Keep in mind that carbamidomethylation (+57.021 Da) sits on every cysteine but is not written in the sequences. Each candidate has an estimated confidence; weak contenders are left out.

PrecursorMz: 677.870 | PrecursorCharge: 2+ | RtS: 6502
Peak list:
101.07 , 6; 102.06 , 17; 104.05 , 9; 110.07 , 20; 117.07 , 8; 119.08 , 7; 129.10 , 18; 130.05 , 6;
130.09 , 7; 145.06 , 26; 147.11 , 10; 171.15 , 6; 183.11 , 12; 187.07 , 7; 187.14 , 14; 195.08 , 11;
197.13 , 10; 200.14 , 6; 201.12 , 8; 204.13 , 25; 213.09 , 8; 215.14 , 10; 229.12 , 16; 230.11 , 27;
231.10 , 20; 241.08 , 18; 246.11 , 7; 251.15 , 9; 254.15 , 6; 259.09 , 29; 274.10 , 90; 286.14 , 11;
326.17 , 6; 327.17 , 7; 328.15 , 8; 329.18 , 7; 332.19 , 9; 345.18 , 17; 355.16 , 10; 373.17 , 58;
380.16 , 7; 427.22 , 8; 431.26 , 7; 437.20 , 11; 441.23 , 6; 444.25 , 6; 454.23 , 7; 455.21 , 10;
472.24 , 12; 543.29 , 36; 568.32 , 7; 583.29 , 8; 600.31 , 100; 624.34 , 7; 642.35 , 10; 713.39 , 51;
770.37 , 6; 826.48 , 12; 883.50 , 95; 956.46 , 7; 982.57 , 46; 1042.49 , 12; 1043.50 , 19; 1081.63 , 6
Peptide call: SGEVVGLLGPNGAGK
Confidence in the match: 99%
Mods: none
Monoisotopic mass: 1353.7252 Da
Matched intensity: 67%
Bonds covered: 11 of 14
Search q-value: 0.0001
Precursor neutral mass: 1353.725 Da
Order not fixed by the main ion series: S1-G2, P10-N11, G12-A13
Assignments: 147.11 is y1; 204.13 is y2; 332.19 is y4; 543.29 is y6; 600.31 is y7; 713.39 is y8; 826.48 is y9; 883.50 is y10; 982.57 is y11; 1081.63 is y12; 145.06 is b2; 274.10 is b3; 373.17 is b4; 472.24 is b5; 642.35 is b7; 129.10 is y1-H2O; 130.09 is y1-NH3; 583.29 is y7-NH3; 355.16 is b4-H2O; 454.23 is b5-H2O; 624.34 is b7-H2O; 117.07 is a2; 246.11 is a3; 345.18 is a4; 444.25 is a5; 187.07 is int. GE; 201.12 is int. EV-CO; 229.12 is int. EV; 286.14 is int. GEV; 102.06 is immonium E

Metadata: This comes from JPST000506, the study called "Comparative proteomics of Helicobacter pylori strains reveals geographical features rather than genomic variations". Sample details: organism: Helicobacter pylori. enzyme=trypsin.